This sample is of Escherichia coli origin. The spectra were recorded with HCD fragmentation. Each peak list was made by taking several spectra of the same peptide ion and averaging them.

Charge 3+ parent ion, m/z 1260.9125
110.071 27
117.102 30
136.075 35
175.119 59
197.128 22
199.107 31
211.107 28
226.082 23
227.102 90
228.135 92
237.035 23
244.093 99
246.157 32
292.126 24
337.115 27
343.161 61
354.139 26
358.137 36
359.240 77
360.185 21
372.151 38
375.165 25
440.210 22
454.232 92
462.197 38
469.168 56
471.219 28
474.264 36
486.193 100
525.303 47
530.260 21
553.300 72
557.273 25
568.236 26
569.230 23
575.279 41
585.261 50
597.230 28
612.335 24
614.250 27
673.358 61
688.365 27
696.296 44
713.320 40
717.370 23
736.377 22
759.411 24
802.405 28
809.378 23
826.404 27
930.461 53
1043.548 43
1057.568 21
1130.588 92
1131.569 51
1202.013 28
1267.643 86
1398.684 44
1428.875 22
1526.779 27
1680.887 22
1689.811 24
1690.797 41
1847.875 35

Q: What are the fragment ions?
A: [(175.119, "y1"), (246.157, "y2"), (359.240, "y3"), (474.264, "y4"), (673.358, "y6"), (802.405, "y7"), (930.461, "y8"), (1043.548, "y9"), (1130.588, "y10"), (1267.643, "y11"), (1398.684, "y12"), (1689.811, "y14"), (1847.875, "y16"), (244.093, "b2"), (372.151, "b3"), (486.193, "b4"), (614.250, "b5"), (557.273, "y10-NH3^2"), (226.082, "b2-H2O"), (354.139, "b3-H2O"), (469.168, "b4-NH3"), (597.230, "b5-NH3"), (199.107, "internal PE-CO"), (227.102, "internal PE"), (292.126, "internal YQ"), (358.137, "internal DQN"), (110.071, "immonium H"), (136.075, "immonium Y"), (1690.797, "y14 isotope")]

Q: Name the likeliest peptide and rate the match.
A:
1) QDQNQIPELN(+203.08)VYQC(+57.02)GTYQMHSLQEAQDIAR (fairly high, 90%)
2) QDQNQIPELNVYQC(+57.02)GT(+203.08)YQMHSLQEAQDIAR (very low, 10%)

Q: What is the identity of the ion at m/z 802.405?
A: Identity of m/z 802.405: y7 - the last 7 residues (EAQDIAR), charge 1+.

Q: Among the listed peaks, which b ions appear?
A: b2, b3, b4 and b5.

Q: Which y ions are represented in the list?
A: y1, y2, y3, y4, y6, y7, y8, y9, y10, y11, y12, y14 and y16.